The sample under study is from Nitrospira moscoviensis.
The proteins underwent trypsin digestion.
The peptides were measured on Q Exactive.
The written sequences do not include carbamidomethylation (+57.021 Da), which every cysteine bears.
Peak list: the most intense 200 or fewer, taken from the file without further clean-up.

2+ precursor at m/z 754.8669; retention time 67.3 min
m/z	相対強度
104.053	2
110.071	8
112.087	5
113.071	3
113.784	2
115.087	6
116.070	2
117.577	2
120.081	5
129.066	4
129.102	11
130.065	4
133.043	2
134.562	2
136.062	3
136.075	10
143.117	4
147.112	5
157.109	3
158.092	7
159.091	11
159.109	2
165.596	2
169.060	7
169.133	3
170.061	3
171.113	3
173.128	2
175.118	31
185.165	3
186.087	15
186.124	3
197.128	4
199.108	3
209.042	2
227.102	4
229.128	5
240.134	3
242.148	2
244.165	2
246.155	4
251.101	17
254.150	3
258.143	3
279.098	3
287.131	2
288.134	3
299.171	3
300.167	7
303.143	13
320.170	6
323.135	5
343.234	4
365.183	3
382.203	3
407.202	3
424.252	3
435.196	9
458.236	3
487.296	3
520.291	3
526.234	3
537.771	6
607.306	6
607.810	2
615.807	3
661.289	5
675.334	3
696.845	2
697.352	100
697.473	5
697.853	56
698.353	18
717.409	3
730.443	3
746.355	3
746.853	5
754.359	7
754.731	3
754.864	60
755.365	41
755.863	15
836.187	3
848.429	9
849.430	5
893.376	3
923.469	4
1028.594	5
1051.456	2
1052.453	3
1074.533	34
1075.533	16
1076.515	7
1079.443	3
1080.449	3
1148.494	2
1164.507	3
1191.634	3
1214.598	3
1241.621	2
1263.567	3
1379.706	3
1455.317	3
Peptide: DYRPEMTWLAAR (0.99)
Modified residues: none | Precursor error: -3.3 ppm | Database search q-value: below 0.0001 | Protein: Glutathionylspermidine synthase pre-ATP-grasp-like domain-containing protein (NITMOv2_4077, A0A0K2GHR0) | Protein's organism: Nitrospira moscoviensis
Explained peaks:
immonium M 104.05
immonium R-17 112.09
immonium Y 136.08
y1-18 157.11
y1-17 158.09
immonium W 159.09
y1 175.12
internal-PE-28 199.11
internal-PE 227.10
y2-17 229.13
y2 246.16
a2 251.10
b2 279.10
internal-TW 288.13
y3-17 300.17
internal-YR 320.17
a3 407.20
b3 435.20
y9^2+ 537.77
y10-17^2+ 607.31
y10-17^2+ iso1 607.81
b5 661.29
y11^2+ 697.35
y11^2+ iso1 697.85
y11^2+ iso2 698.35
y6 717.41
p-17^2+ 746.36
p-17^2+ iso1 746.85
p^2+ 754.86
p^2+ iso1 755.37
p^2+ iso2 755.86
y7 848.43
y7 iso1 849.43
b7 893.38
a8 1051.46
a8 iso1 1052.45
y9 1074.53
y9 iso1 1075.53
b8 1079.44
b8 iso1 1080.45
b10 1263.57